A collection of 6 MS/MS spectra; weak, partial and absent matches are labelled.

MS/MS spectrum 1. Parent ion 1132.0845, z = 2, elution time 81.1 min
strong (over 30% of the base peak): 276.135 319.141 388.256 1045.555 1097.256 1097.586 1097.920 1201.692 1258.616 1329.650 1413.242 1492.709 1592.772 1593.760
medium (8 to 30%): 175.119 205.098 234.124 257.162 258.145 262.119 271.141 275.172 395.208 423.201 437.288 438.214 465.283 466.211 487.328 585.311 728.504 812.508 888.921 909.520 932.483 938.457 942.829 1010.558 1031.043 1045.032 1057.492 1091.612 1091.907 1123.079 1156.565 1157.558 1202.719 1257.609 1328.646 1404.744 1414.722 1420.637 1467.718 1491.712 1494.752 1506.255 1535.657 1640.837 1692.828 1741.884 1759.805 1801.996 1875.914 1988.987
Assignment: GFAFVTFD(-18.01)DHDSVDKIVIQK
Posterior probability: 0.20
Lower-ranked matches: GFAFVTFDD(-18.01)HDSVDKIVIQK, probability 0.20; GFAFVTFDDHD(-18.01)SVDKIVIQK, probability 0.20; GFAFVTFDDHDSVD(-18.01)KIVIQK, probability 0.15; another sequence or form, probability 0.25
Annotation (first sequence):
mz,ion
205.098,b2
257.162,y2-H2O
258.145,y2-NH3
275.172,y2
276.135,b3
388.256,y3
395.208,a4
423.201,b4
487.328,y4
728.504,y6
888.921,b16++
938.457,b17++
1123.079,parent-H2O++
1420.637,b13
1535.657,b14
1640.837,y14
1741.884,y15
1759.805,b16-NH3
1875.914,b17
1988.987,b18

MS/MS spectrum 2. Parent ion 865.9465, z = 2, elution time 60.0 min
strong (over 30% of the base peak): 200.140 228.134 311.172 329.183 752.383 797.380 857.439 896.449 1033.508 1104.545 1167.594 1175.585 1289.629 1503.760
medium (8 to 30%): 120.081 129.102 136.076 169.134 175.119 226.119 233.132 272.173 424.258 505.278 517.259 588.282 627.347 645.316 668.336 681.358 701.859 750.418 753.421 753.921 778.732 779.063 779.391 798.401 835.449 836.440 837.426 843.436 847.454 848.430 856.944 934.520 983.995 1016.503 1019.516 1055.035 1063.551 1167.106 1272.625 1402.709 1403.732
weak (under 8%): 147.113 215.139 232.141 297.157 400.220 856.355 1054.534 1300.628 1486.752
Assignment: (+57.02)-GITINAAHVEYSTAAR
Posterior probability: 0.50
Lower-ranked matches: another sequence or form, probability 0.50
Annotation:
mz,ion
136.076,Imm-Y
175.119,y1
200.140,a2
215.139,int(IT)
228.134,b2
311.172,b3-H2O
329.183,b3
400.220,int(TINA)
424.258,b4-H2O
505.278,y5
517.259,y9++
627.347,b6
645.316,y12++
668.336,y6
681.358,b7-NH3
701.859,y13++
752.383,y14++
797.380,y7
835.449,b8
856.944,parent-H2O++
857.439,parent-NH3++
896.449,y8
934.520,b9
1033.508,y9
1063.551,b10
1104.545,y10
1175.585,y11
1289.629,y12
1402.709,y13
1503.760,y14

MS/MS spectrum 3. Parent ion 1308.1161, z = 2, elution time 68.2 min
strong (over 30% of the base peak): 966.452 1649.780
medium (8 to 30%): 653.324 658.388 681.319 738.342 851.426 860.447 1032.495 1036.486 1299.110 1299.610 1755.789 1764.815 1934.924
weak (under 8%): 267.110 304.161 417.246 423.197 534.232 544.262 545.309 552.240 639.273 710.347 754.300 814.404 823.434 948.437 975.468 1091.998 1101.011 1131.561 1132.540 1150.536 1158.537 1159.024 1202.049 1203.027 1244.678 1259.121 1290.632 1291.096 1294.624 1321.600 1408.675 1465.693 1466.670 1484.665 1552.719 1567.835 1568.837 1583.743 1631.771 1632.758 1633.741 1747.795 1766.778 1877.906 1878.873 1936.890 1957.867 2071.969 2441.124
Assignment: VISDEHGIDPSGNYVGDSDLQLER
Posterior probability: 0.99
Lower-ranked matches: none in contention
Modifications: none
Annotation:
mz,ion
267.110,int(EH)
304.161,y2
417.246,y3
423.197,int(HGID)
544.262,b5
545.309,y4
653.324,a6
658.388,y5
681.319,b6
710.347,a7
738.342,b7
823.434,a8
851.426,b8
860.447,y7
948.437,b9-H2O
966.452,b9
975.468,y8
1032.495,y9
1036.486,y19++
1091.998,y20-H2O++
1101.011,y20++
1131.561,y10
1132.540,b11-H2O
1150.536,b11
1202.049,y22++
1294.624,y11
1299.110,parent-H2O++
1299.610,parent-NH3++
1321.600,b13
1408.675,y12
1465.693,y13
1466.670,b14-H2O
1484.665,b14
1552.719,y14
1583.743,b15
1631.771,y15-H2O
1632.758,y15-NH3
1649.780,y15
1747.795,y16-NH3
1755.789,b17
1764.815,y16
1877.906,y17
1934.924,y18
2071.969,y19
2441.124,b23

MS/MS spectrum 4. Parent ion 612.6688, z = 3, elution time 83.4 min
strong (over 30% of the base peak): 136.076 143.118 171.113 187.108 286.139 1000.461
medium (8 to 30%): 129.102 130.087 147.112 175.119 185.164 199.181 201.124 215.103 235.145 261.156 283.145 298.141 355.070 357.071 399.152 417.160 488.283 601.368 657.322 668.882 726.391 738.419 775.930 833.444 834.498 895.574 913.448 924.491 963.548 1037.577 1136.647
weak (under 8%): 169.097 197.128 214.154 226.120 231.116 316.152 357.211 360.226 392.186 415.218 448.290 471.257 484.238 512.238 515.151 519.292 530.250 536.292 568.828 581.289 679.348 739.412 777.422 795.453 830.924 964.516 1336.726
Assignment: GLDVDSLVIEH(+57.02)IQVNK
Posterior probability: 0.45
Lower-ranked matches: GLDVDSLVIE(+57.02)HIQVNK, probability 0.30; another sequence or form, probability 0.25
Annotation (first sequence):
mz,ion
129.102,y1-H2O
130.087,y1-NH3
143.118,a2
147.112,y1
171.113,b2
187.108,int(DV-CO)
201.124,int(SL)
215.103,int(DV)
261.156,y2
286.139,b3
298.141,int(DSL-H2O)
316.152,int(DSL)
360.226,y3
415.218,int(VDSL)
417.160,int(DVDS)
471.257,y4-NH3
488.283,y4
519.292,y8++
568.828,y9++
601.368,y5
668.882,y11++
726.391,y12++
775.930,y13++
795.453,y6
833.444,y14++
924.491,y7
1037.577,y8
1136.647,y9

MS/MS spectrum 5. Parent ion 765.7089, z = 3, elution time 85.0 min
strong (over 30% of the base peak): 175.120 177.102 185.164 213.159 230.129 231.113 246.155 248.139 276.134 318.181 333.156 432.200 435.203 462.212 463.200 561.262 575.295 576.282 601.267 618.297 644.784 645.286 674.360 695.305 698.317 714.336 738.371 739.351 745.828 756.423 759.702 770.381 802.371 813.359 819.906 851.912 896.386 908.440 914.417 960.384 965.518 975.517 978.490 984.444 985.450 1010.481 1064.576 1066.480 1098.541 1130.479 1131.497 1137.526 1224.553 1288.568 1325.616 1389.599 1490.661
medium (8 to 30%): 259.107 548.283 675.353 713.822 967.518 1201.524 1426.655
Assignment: QFGFIVLTTSAGIM(+15.99)DHE(+57.02)EAR
Posterior probability: 0.35
Lower-ranked matches: QFGFIVLTTSAGIM(+15.99)DHEE(+57.02)AR, probability 0.35; another sequence or form, probability 0.30
Annotation (first sequence):
mz,ion
175.120,y1
185.164,int(IV-CO)
213.159,int(IV)
246.155,y2
248.139,a2
259.107,b2-NH3
276.134,b2
318.181,int(GFI)
333.156,b3
462.212,b4-H2O
463.200,b4-NH3
561.262,y4
575.295,b5-H2O
576.282,b5-NH3
601.267,y10++
644.784,y11++
645.286,y11++ iso1
674.360,b6-H2O
675.353,b6-NH3
695.305,y12++
698.317,y5
745.828,y13++
759.702,parent-H2O+++
802.371,y14++
813.359,y6
819.906,y15-CH4SO++
851.912,y15++
896.386,y7-CH4SO
908.440,y16++
960.384,y7
978.490,y18-CH4SO++
1010.481,y18++
1130.479,y9
1137.526,y10-CH4SO
1201.524,y10
1224.553,y11-CH4SO
1288.568,y11
1389.599,y12
1426.655,y13-CH4SO
1490.661,y13

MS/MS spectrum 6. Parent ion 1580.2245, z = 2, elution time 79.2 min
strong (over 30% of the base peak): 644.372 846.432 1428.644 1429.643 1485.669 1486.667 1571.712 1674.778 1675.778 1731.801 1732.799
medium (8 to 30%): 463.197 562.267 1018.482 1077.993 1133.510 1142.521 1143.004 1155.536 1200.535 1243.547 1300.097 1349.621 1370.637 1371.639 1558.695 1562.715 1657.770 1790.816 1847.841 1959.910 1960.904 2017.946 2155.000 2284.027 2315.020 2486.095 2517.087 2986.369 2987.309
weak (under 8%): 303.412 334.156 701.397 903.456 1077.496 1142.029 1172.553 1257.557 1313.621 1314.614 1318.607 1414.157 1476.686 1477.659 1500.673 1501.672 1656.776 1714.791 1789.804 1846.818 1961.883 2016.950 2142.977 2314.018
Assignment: FWEVISDEH(+57.02)GIDPTGTYHGDSDLQLDR
Posterior probability: 0.70
Lower-ranked matches: another sequence or form, probability 0.30
Annotation:
mz,ion
334.156,b2
463.197,b3
562.267,b4
644.372,y5
846.432,y7
1018.482,y9
1077.496,y19++
1077.993,y19++ iso1
1133.510,y20-NH3++
1142.029,y20++
1155.536,y10
1200.535,b9
1257.557,b10
1318.607,y11
1370.637,b11
1371.639,b11 iso1
1476.686,y13
1485.669,b12
1486.667,b12 iso1
1571.712,parent-NH3++
1656.776,y15-H2O
1657.770,y15-H2O iso1
1674.778,y15
1675.778,y15 iso1
1789.804,y16
1790.816,y16 iso1
1959.910,y18
1960.904,y18 iso1
2314.018,b20

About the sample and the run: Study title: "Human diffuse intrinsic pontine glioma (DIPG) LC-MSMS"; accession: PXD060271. The sample was sourced from Homo sapiens. The sample: material: cells; extract: anti-Flag immunoprecipitation. Digestion protease: trypsin. Mass spectrometer: Q Exactive HF. Fragmentation method: HCD.